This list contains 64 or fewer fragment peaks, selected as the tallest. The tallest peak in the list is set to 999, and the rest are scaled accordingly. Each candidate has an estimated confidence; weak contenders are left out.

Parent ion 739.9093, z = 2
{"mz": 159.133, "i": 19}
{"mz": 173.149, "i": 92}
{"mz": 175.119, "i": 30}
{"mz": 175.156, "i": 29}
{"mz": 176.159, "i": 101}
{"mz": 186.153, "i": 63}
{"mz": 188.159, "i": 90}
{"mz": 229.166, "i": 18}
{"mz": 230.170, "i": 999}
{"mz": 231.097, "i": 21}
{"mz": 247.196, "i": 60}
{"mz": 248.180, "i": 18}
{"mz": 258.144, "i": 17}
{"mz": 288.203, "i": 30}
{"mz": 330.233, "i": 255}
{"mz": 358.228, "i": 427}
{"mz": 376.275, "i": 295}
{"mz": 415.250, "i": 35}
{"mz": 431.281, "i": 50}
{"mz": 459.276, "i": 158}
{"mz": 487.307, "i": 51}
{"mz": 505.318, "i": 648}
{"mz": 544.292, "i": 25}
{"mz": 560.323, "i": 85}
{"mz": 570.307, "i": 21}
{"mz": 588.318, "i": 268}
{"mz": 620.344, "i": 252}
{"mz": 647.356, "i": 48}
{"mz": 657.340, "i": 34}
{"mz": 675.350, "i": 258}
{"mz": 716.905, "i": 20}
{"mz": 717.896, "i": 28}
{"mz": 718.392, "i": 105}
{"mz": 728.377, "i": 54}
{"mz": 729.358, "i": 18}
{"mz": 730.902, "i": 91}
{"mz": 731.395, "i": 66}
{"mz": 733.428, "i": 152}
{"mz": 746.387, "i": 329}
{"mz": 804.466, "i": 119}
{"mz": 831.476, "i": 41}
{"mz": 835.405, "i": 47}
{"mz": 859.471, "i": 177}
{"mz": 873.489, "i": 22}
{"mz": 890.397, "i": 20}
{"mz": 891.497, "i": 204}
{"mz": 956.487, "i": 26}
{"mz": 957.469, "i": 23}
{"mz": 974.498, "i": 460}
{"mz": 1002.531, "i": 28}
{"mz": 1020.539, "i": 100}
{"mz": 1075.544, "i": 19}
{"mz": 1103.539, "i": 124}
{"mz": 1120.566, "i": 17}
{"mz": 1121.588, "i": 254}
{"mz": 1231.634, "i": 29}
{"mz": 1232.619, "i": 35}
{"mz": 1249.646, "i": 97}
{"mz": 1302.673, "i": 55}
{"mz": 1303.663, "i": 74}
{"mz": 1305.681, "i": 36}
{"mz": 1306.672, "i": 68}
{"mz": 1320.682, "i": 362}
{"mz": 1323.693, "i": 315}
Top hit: (tmt)-QTESAIDEK(tmt) (very strong)
Formula: C57[13C]8H109N13[15N]2O23; Theoretical neutral mass: 1477.8030 Da; Intensity explained: 77%; Bonds covered: 8 of 8; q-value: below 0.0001; Protein match: Stretchin-Mlck, isoform U (Strn-Mlck, A0A0B4KG35); Protein's organism: Drosophila melanogaster
Identified fragments: 230.170 intact tag, 231.097 internal TE, 330.233 a1, 358.228 b1, 376.275 y1, 431.281 a2, 459.276 b2, 487.307 y2-H2O, 505.318 y2, 560.323 a3, 570.307 b3-H2O, 588.318 b3, 620.344 y3, 647.356 a4, 657.340 b4-H2O, 675.350 b4, 718.392 a5, 728.377 b5-H2O, 729.358 b5-NH3, 730.902 prec-H2O 2+, 731.395 prec-NH3 2+, 733.428 y4, 746.387 b5, 804.466 y5, 831.476 a6, 859.471 b6, 873.489 y6-H2O, 891.497 y6, 956.487 b7-H2O, 957.469 b7-NH3, 974.498 b7, 1002.531 y7-H2O, 1020.539 y7, 1075.544 a8, 1103.539 b8, 1121.588 y8

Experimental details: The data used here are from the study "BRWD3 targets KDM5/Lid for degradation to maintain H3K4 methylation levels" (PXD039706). Origin (species): Drosophila melanogaster. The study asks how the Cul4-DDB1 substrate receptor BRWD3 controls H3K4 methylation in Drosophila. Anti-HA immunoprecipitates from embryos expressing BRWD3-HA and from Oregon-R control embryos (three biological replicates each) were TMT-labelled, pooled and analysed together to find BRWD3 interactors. Recorded for this sample: material: embryos; time: 18-24 h after egg laying; extract: anti-HA immunoprecipitation; mixed conditions: BRWD3-HA IP and Oregon-R control IP, 3 replicates each. The sample was digested using trypsin. Data were collected with HCD fragmentation on Orbitrap Fusion.